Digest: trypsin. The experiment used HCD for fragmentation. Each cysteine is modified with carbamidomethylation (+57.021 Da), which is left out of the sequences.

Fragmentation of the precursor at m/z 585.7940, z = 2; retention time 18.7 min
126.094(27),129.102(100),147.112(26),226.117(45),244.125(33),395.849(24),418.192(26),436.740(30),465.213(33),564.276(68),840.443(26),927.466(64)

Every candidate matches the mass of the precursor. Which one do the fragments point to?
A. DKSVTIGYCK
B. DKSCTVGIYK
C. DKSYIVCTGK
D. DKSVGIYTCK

Choice C (DKSYIVCTGK).

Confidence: 99%
What each peak is: y1 at 147.112, y4 at 465.213, y5 at 564.276, y7 at 840.443, y8 at 927.466, b2 at 244.125, y1-H2O at 129.102, b2-H2O at 226.117